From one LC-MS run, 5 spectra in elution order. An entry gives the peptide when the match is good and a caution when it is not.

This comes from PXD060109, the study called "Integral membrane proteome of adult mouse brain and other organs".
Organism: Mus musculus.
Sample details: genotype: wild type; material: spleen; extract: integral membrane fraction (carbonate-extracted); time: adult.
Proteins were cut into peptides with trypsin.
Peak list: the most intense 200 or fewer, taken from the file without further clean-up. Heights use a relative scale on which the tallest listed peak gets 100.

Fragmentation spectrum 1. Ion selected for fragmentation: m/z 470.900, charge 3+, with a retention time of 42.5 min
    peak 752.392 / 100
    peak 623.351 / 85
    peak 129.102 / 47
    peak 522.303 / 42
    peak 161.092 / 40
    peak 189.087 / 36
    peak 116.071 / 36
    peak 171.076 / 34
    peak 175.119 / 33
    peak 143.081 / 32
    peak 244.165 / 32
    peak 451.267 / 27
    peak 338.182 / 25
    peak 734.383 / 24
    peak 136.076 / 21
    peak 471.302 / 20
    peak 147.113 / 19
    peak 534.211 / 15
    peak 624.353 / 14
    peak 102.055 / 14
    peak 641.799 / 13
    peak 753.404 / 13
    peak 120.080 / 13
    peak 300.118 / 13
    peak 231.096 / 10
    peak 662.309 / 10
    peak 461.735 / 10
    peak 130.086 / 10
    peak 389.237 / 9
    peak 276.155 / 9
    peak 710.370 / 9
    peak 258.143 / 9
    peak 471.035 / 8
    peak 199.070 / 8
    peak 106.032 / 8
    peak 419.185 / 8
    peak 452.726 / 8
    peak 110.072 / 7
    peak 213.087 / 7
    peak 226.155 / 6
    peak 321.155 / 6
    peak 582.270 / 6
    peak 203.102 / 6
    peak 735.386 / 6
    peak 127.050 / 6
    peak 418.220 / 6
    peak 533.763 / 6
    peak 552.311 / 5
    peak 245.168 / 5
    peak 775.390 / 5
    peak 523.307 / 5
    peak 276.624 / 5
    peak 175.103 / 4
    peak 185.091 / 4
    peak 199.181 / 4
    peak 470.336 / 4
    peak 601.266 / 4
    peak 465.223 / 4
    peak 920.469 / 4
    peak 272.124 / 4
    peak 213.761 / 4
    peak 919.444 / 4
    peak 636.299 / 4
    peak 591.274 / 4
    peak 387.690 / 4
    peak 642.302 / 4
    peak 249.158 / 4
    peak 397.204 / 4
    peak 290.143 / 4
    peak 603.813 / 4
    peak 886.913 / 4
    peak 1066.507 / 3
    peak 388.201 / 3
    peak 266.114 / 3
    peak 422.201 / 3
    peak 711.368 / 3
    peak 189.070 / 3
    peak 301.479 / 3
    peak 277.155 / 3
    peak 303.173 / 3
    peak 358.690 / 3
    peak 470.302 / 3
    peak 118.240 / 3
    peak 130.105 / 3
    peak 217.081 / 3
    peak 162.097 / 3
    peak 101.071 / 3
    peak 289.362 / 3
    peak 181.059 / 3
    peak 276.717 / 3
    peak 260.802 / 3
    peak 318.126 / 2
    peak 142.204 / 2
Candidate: KTS(fo)FGSLKDEDR
Assignment confidence: 25%
Other candidates: KT(fo)SFGSLKDEDR (confidence 10%)
Ions assigned, taking the likeliest candidate: y(1) (175.119); y(4) (534.211); imm. E (102.055); y(11)^2 (641.799); imm. F (120.080); y(5) (662.309); y(3) (419.185); y(10)-18^2 (582.270); y(9)^2 (533.763); y(6) (775.390); precursor-17^3 (465.223); y(8) (919.444); b(6) (636.299); y(10)^2 (591.274); y(11)^2 isotope (642.302); y(2) (290.143); y(9) (1066.507); y(6)^2 (388.201)

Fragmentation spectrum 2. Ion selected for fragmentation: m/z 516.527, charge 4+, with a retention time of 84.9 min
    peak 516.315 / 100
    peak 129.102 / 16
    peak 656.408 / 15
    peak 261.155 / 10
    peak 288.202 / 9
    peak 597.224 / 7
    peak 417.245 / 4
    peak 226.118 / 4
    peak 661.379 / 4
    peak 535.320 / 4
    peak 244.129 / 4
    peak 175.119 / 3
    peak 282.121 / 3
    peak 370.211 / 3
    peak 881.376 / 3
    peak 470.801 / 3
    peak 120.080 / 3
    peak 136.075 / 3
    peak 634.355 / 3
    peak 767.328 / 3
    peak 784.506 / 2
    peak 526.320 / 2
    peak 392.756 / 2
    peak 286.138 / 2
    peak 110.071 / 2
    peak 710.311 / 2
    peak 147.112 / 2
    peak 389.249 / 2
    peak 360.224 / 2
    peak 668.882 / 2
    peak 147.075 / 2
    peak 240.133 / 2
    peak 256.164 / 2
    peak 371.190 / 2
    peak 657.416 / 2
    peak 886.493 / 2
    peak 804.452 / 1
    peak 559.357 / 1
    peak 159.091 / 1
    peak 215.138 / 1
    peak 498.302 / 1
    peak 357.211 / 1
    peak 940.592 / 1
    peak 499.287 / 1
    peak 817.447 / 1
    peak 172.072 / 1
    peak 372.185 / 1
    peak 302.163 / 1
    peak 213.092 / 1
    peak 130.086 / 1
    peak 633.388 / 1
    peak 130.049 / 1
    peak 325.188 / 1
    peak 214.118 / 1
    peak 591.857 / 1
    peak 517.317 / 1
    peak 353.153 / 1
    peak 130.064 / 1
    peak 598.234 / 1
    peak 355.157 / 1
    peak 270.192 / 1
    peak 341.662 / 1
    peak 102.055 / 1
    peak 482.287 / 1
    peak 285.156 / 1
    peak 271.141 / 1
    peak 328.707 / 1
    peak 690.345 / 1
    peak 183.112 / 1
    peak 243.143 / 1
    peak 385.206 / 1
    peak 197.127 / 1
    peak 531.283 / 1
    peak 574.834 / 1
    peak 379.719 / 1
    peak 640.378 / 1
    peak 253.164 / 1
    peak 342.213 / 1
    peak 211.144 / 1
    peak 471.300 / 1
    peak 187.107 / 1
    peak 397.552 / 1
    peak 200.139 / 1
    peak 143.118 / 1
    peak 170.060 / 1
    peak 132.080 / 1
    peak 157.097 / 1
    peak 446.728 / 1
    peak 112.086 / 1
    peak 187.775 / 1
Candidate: SH(cam)AEDLGNLEGVKPAVLTR
Assignment confidence: 60%
Other candidates: (cam)-SHAEDLGNLEGVKPAVLTR (confidence 15%)
Ions assigned, taking the likeliest candidate: y(6) (656.408); b(5) (597.224); y(10)^2 (535.320); y(1) (175.119); b(2) (282.121); b(8) (881.376); y(9)^2 (470.801); b(7) (767.328); y(7) (784.506); y(10)-18^2 (526.320); y(7)^2 (392.756); internal DLG (286.138); imm. H (110.071); b(6) (710.311); y(3) (389.249); y(13)-17^2 (668.882); y(6) isotope (657.416); y(5) (559.357); y(10)^3 (357.211); y(9) (940.592); y(11)^2 (591.857); b(3) (353.153); imm. E (102.055); internal LGN (285.156); y(6)^2 (328.707); y(12)-17^2 (640.378); y(9)^2 isotope (471.300); imm. R-17 (112.086)

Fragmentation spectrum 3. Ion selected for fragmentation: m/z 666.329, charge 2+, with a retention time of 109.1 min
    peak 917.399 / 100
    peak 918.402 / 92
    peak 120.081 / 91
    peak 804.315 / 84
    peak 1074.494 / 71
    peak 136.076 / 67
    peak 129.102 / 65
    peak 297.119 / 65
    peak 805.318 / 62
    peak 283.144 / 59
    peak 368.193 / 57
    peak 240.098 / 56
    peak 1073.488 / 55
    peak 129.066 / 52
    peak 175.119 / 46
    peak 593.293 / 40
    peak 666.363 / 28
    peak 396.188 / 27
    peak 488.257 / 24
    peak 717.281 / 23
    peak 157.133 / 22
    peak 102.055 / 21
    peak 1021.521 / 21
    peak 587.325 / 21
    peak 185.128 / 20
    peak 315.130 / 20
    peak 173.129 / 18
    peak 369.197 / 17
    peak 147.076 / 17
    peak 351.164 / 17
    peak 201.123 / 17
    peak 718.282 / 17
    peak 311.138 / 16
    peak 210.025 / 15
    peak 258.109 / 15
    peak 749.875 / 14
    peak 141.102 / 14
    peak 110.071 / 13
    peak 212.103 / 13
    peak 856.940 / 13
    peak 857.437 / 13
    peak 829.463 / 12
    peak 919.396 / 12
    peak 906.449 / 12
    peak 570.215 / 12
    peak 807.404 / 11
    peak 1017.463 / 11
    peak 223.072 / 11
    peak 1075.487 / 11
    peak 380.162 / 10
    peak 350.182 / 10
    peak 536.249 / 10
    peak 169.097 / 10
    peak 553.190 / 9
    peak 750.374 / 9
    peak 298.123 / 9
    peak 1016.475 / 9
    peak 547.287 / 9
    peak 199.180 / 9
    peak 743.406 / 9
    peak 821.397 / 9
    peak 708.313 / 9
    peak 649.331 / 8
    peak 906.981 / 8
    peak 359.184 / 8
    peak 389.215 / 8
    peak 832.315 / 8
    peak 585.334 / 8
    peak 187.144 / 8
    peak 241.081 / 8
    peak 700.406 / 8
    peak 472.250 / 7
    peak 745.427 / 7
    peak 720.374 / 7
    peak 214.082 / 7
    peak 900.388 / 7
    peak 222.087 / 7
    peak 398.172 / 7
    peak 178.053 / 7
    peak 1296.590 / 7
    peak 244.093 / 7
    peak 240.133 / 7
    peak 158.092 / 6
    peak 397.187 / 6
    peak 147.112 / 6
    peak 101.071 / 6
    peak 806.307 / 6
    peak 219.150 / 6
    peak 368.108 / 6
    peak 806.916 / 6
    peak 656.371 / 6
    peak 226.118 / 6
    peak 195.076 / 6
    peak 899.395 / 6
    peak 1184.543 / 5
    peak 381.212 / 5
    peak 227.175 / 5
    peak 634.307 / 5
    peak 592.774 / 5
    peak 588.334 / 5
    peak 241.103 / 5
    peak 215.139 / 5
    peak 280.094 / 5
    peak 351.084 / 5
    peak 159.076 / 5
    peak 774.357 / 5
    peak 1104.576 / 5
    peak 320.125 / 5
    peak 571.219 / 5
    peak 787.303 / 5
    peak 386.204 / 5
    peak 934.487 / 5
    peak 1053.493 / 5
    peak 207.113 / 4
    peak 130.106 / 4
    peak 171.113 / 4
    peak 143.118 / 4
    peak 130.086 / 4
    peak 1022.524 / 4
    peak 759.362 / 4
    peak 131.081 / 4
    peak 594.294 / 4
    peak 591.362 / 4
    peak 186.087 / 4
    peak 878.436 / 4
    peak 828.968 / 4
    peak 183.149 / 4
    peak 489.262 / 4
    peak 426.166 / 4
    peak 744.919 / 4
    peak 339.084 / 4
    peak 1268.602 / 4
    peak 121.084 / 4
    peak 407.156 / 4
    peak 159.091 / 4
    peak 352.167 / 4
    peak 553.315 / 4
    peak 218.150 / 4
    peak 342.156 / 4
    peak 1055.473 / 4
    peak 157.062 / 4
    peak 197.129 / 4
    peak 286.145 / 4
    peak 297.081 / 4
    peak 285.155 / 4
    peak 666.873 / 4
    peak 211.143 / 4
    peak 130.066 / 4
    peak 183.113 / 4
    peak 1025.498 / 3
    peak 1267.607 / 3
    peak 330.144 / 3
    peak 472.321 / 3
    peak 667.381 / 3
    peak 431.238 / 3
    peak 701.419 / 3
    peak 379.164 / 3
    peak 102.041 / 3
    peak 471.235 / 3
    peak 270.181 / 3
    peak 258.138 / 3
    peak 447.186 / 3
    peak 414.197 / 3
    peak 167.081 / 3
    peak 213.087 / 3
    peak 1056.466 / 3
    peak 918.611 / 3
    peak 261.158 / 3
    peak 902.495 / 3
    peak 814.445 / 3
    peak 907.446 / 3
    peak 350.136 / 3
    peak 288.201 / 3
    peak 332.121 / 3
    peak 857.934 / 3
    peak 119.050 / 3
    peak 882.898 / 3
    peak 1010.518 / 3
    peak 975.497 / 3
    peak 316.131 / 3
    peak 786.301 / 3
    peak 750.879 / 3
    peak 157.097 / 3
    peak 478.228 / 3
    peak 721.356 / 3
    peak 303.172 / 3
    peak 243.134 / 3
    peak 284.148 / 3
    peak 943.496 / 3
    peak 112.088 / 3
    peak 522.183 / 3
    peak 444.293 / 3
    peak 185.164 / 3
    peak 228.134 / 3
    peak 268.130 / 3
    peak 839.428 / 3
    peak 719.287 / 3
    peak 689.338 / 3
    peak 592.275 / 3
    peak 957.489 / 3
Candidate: FYSLLDPS(fo)YAK
Assignment confidence: 75%
Other candidates: none
Ions assigned: imm. F (120.081); imm. Y (136.076); y(1)-18 (129.102); a(2) (283.144); y(5) (593.293); y(9) (1021.521); y(2)-17 (201.123); b(2) (311.138); b(3)-18 (380.162); y(7) (821.397); y(6) (708.313); b(3) (398.172); y(1) (147.112); y(3) (381.212); y(8) (934.487); y(1)-18 isotope (130.106); y(1)-17 (130.086); y(9) isotope (1022.524); y(5) isotope (594.294); imm. F isotope (121.084); y(2) (218.150); internal PS(fo)YA (447.186); internal S(fo)YA (350.136); internal S(fo)YA-18 (332.121); y(4)-18 (478.228); b(6)-18 (721.356); a(2) isotope (284.148)

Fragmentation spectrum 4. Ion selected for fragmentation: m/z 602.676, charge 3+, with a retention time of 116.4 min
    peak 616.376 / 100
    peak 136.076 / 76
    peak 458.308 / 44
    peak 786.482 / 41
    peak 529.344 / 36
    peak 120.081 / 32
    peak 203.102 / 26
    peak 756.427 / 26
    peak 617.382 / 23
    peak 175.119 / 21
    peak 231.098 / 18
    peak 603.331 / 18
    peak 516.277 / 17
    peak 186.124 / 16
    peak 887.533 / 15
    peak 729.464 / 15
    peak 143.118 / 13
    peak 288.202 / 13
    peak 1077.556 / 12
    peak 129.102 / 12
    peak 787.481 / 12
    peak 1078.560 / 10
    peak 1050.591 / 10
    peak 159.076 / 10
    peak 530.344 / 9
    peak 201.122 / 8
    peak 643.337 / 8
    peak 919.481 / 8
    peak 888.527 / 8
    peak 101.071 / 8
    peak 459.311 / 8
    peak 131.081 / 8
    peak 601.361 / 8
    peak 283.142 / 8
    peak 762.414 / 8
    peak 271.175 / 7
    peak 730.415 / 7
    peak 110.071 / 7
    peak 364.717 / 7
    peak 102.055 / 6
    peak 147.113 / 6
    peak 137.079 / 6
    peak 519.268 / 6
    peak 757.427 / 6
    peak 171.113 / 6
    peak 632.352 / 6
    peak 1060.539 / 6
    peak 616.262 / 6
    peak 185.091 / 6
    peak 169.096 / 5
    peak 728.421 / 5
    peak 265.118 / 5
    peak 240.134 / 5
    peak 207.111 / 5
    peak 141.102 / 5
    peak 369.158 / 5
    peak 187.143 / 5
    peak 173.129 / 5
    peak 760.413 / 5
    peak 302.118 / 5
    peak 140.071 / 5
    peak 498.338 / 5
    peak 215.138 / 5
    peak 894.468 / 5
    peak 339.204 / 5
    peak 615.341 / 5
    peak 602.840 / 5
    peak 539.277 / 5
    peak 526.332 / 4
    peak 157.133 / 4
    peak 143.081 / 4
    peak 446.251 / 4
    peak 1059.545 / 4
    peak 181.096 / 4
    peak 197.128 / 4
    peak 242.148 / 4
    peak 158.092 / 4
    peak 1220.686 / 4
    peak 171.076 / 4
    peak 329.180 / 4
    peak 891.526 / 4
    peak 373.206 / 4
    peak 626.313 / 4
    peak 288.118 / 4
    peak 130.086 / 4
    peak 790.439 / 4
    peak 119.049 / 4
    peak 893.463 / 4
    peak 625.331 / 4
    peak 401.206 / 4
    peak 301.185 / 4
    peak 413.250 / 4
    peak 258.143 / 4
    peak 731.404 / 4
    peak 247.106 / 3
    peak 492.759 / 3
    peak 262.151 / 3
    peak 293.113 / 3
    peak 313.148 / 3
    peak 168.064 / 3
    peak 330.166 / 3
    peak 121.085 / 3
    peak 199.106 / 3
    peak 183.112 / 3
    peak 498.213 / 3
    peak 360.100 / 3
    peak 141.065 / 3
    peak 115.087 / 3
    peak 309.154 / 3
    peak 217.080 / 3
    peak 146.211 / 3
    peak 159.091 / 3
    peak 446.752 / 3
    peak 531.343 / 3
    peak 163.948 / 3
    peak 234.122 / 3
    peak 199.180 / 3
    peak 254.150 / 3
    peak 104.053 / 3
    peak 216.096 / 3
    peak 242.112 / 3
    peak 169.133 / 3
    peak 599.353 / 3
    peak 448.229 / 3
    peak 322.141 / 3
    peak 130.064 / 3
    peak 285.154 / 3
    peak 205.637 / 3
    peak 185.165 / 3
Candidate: TEGLK(cam)GIYTGLSAGLLR
Assignment confidence: 85%
Other candidates: (cam)-TEGLKGIYTGLSAGLLR (confidence 5%)
Modified residues: carbamidomethylation on K5; Formula: C80H136N22O25; Monoisotopic mass: 1805.0047 Da; Matched intensity: 64%; Backbone bonds with an ion: 14 of 16; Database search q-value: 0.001; From protein: Mitochondrial 2-oxoglutarate/malate carrier protein (Slc25a11, Q9CR62); Species: Mus musculus
Ions assigned, taking the likeliest candidate: y(6) (616.376); imm. Y (136.076); y(4) (458.308); y(8) (786.482); y(5) (529.344); a(2) (203.102); b(7) (756.427); y(6) isotope (617.382); y(1) (175.119); b(2) (231.098); y(9) (887.533); y(7) (729.464); internal GL-28 (143.118); y(2) (288.202); b(10) (1077.556); y(8) isotope (787.481); b(10) isotope (1078.560); y(10) (1050.591); internal TG (159.076); y(5) isotope (530.344); internal LS (201.122); b(6) (643.337); b(8) (919.481); y(4) isotope (459.311); internal TG-28 (131.081); y(2)-17 (271.175); imm. E (102.055); imm. Y isotope (137.079); b(7) isotope (757.427); internal GL (171.113); b(10)-17 (1060.539); internal YT (265.118); internal GLS-18 (240.134); internal LS-28 (173.129); a(6) (615.341); b(10)^2 (539.277); b(10)-18 (1059.545); internal AGL (242.148); y(1)-17 (158.092); y(12) (1220.686); internal GLSA (329.180); a(4) (373.206); b(6)-17 (626.313); b(3) (288.118); b(6)-18 (625.331); b(4) (401.206); internal GLK(cam)G (413.250); internal GLS (258.143); internal YT-18 (247.106); internal LS-18 (183.112); internal TG-18 (141.065); y(5) 2nd isotope (531.343); internal SAG (216.096); y(6)-17 (599.353); internal YTG (322.141); b(5)-17^2 (285.154)

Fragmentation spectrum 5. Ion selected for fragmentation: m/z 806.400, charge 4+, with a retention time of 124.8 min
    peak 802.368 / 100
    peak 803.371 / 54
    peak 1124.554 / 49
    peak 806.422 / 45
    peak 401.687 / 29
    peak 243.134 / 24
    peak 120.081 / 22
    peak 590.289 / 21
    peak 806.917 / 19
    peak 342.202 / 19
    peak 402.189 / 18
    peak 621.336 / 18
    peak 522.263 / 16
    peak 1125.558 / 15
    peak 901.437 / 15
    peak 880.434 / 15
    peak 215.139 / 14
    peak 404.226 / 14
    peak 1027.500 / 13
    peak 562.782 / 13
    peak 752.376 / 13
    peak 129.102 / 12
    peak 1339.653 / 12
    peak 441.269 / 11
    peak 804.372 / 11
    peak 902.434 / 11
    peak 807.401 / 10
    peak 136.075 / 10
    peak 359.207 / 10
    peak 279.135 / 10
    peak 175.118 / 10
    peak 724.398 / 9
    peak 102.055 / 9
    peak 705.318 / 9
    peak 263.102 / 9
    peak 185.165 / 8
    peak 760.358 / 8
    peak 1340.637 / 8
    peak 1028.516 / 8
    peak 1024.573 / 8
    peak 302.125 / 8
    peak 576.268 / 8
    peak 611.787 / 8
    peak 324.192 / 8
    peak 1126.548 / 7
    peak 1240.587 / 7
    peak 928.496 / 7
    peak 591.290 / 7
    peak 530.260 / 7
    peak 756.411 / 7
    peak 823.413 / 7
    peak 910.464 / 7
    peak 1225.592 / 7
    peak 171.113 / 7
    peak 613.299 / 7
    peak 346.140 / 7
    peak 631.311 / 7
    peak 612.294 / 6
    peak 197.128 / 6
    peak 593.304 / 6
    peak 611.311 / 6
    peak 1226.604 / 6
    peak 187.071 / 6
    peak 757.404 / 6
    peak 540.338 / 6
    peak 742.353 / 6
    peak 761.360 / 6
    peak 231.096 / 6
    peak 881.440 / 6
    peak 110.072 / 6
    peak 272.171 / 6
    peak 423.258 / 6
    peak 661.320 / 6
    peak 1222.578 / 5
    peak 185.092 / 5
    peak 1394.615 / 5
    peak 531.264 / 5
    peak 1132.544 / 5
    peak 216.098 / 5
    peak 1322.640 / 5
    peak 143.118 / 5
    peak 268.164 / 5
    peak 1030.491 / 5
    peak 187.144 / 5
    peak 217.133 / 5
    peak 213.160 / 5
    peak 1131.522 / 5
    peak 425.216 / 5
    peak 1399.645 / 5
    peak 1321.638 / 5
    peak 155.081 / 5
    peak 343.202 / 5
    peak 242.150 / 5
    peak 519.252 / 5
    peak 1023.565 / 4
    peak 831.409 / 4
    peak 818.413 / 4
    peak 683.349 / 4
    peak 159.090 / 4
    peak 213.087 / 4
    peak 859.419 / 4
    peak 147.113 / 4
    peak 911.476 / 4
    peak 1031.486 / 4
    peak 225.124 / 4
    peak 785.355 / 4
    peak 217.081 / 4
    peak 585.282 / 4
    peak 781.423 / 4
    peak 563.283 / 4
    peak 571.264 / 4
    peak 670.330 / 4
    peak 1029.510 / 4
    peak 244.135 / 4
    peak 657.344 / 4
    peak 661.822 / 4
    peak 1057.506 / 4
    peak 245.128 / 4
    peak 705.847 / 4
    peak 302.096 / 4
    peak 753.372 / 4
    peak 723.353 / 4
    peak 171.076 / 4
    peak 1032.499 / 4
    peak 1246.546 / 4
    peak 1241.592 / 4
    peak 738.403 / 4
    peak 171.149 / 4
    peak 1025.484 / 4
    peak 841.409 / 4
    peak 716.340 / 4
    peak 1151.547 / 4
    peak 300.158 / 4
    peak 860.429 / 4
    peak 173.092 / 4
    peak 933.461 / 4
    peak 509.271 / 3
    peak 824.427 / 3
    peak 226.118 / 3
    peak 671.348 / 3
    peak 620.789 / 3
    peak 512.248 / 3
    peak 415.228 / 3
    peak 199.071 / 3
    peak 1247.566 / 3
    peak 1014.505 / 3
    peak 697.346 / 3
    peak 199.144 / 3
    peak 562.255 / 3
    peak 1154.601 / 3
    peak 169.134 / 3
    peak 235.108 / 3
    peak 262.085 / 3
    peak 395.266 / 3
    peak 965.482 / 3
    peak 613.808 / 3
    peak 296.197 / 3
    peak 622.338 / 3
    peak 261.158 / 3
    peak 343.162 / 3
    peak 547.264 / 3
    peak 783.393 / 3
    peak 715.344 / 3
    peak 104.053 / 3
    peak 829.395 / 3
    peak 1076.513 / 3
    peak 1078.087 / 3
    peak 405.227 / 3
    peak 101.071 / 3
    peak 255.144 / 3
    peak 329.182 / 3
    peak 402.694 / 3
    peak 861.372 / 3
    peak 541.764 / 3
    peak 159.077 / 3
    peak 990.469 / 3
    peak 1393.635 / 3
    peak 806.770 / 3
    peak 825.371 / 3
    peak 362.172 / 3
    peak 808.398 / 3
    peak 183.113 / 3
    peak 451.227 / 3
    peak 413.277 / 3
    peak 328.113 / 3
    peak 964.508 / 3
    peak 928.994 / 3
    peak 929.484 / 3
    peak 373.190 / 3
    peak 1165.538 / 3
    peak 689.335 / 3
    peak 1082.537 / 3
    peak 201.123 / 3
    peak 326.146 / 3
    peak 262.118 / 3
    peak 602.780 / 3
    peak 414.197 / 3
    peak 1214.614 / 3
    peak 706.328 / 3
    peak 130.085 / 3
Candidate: TSHVSVLGEDGSAVAATSTINTPFGAMVYSPR
Assignment confidence: 99%
Other candidates: none
Modified residues: none; Formula: C139H220N38O48S; Monoisotopic mass: 3221.5663 Da; Matched intensity: 32%; Backbone bonds with an ion: 24 of 31; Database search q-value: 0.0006; From protein: Glutathione hydrolase 5 proenzyme (Ggt5, Q9Z2A9); Species: Mus musculus
Ions assigned: y(10) (1124.554); imm. F (120.081); y(5) (621.336); y(4) (522.263); y(10) isotope (1125.558); y(8) (880.434); y(9) (1027.500); y(10)^2 (562.782); y(6) (752.376); b(14) (1339.653); imm. Y (136.075); y(3) (359.207); y(1) (175.118); b(7) (724.398); imm. E (102.055); b(12)-18^2 (576.268); b(13)-18^2 (611.787); b(13) (1240.587); y(7) (823.413); b(9) (910.464); y(11) (1225.592); y(11)^2 (613.299); b(13)-18^2 isotope (612.294); b(6)-18 (593.304); b(6) (611.311); y(11) isotope (1226.604); y(8) isotope (881.440); imm. H (110.072); y(2) (272.171); b(14)-18^2 (661.320); b(13)-18 (1222.578); internal GSA (216.098); y(12)-17 (1322.640); b(4) (425.216); b(14)-18 (1321.638); internal AVA (242.150); b(12)^2 (585.282); b(8) (781.423); y(10)^2 isotope (563.283); b(14)^2 (670.330); b(14)-18^2 isotope (661.822); b(15)^2 (705.847); internal GED (302.096); y(6) isotope (753.372); b(2)-18 (171.076); b(13) isotope (1241.592); b(10) (1025.484); b(12)-18 (1151.547); internal LGE (300.158); b(20)-18^2 (933.461); b(13)^2 (620.789); b(5) (512.248); y(5) isotope (622.338); imm. M (104.053); y(2)-17 (255.144); internal TIN (329.182); b(11)^2 (541.764); b(21)-18^2 (990.469); internal PFGA (373.190); b(3) (326.146)